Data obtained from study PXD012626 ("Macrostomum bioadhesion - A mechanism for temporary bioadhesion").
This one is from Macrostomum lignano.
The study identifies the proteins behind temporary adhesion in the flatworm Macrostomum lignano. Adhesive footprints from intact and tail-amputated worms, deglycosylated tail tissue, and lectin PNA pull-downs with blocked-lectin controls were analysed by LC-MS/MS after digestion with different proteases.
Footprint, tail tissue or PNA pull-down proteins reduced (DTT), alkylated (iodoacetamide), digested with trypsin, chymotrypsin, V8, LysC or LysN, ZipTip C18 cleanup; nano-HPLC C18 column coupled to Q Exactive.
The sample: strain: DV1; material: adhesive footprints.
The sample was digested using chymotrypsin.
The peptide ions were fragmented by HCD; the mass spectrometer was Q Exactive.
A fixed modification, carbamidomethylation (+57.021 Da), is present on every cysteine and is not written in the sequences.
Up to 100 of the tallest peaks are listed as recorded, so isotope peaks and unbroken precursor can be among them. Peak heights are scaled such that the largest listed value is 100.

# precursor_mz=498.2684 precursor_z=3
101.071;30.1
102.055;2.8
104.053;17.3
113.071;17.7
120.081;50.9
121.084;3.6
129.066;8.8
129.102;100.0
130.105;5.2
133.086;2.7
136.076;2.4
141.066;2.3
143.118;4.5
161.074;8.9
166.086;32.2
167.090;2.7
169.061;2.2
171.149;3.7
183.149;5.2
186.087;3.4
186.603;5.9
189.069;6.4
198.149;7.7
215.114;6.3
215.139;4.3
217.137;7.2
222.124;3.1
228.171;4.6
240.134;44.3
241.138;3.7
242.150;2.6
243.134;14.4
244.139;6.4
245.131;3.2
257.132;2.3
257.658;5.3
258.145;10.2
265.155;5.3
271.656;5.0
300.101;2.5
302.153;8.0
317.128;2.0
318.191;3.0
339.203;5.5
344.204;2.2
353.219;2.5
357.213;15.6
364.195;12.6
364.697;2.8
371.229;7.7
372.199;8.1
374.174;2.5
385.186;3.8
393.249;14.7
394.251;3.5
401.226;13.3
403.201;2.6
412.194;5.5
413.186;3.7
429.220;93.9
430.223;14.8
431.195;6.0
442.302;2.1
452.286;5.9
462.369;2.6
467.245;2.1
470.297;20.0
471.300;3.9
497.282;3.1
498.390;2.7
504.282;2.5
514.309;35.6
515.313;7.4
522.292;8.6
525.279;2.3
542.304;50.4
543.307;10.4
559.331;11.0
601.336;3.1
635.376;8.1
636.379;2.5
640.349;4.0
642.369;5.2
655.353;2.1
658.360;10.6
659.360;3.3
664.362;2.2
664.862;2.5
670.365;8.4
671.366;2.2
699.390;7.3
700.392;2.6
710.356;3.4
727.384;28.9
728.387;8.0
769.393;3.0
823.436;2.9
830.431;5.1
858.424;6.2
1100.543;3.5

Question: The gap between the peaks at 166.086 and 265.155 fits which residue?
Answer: The observed gap, 99.069, agrees with the residue mass of valine (V), 99.068.

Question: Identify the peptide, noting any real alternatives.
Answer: RSQGLQGMLEKVF
Match probability: 99%

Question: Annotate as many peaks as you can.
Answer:
166.086 y1
265.155 y2
393.249 y3
522.292 y4
635.376 y5
318.191 y5^2
823.436 y7
372.199 b3
186.603 b3^2
429.220 b4
215.114 b4^2
542.304 b5
271.656 b5^2
670.365 b6
727.384 b7
364.195 b7^2
858.424 b8
1100.543 b10
664.362 b12^2
504.282 y4-18
467.245 y8-18^2
412.194 b4-17
525.279 b5-17
710.356 b7-17
655.353 b12-18^2
344.204 a3
401.226 a4
514.309 a5
642.369 a6
699.390 a7
830.431 a8
161.074 internal GM-28
186.087 internal QG
189.069 internal GM
215.139 internal LE-28
217.137 internal ML-28
228.171 internal KV
240.134 internal EK-18
242.150 internal LQ
243.134 internal LE
245.131 internal ML
258.145 internal EK
302.153 internal GML
317.128 internal QGM
339.203 internal EKV-18
353.219 internal LEK-18
357.213 internal EKV
371.229 internal LEK
374.174 internal MLE
431.195 internal GMLE
470.297 internal LEKV
101.071 imm Q
102.055 imm E
104.053 imm M
120.081 imm F
121.084 imm F 13C
167.090 y1 13C
241.138 internal EK-18 13C
364.697 b7^2 13C
394.251 y3 13C
430.223 b4 13C
471.300 internal LEKV 13C
515.313 a5 13C
543.307 b5 13C
636.379 y5 13C
664.862 b12^2 13C
671.366 b6 13C
700.392 a7 13C
728.387 b7 13C

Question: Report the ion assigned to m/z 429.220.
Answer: mz=429.220; ion=b4; description=the first 4 residues (RSQG), charge 1+

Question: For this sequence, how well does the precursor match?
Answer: By calculation the m/z is 498.2695, which means an error of -2.3 ppm.

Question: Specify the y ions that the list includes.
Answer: y1, y2, y3, y4, y5 and y7.

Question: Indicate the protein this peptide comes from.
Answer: VWFD domain-containing protein (A0A1I8H5S9), residues 1165 to 1177 (not unique: other genes encoding it, 3).